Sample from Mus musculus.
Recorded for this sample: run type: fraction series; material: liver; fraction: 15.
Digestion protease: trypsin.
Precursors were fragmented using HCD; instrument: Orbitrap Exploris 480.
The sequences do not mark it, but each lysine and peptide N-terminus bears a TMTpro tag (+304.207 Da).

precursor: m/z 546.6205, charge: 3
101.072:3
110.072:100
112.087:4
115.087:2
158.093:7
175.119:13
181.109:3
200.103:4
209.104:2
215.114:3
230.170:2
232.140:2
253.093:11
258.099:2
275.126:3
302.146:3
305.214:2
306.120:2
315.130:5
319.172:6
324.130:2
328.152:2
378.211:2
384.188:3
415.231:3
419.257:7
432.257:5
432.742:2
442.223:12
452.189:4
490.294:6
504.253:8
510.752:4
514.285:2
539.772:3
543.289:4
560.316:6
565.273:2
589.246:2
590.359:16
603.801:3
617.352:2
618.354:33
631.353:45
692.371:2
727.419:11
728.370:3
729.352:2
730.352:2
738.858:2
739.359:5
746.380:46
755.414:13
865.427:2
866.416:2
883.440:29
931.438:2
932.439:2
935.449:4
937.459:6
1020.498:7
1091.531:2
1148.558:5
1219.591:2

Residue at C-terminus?
Arginine [R].

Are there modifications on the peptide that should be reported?
Nope.

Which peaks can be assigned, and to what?
175.119 (y1 +R); 232.140 (y2 +G); 319.172 (y3 +S); 432.257 (y4 +L); 560.316 (y5 +Q); 631.353 (y6 +A); 746.380 (y7 +D); 883.440 (y8 +H); 442.223 (y8^2); 1020.498 (y9 +H); 510.752 (y9^2); 1091.531 (y10 +A); 1148.558 (y11 +G); 1219.591 (y12 +A); 419.257 (b1 +N); 490.294 (b2 +A); 618.354 (b4 +GA); 755.414 (b5 +H); 378.211 (b5^2); 504.253 (b7^2 +HD); 539.772 (b8^2 +A); 603.801 (b9^2 +Q); 158.093 (y1-NH3); 215.114 (y2-NH3); 302.146 (y3-NH3); 415.231 (y4-NH3); 543.289 (y5-NH3); 728.370 (y7-H2O); 729.352 (y7-NH3); 865.427 (y8-H2O); 866.416 (y8-NH3); 590.359 (a4); 727.419 (a5); 181.109 (int. AH-CO); 200.103 (int. AQ); 209.104 (int. AH); 253.093 (int. HD); 275.126 (int. HH); 315.130 (int. DAQ); 324.130 (int. HDA); 452.189 (int. HDAQ); 101.072 (Imm-Q); 110.072 (Imm-H); 112.087 (Imm-R-NH3); 305.214 (tag ion)

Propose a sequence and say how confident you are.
{"NAGAHHDAQLSGR": "99%"}

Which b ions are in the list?
b1, b2, b4, b5, b7, b8 and b9.

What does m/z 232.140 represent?
The ion at m/z 232.140 is y2, corresponding to the last 2 residues (GR), charge 1+.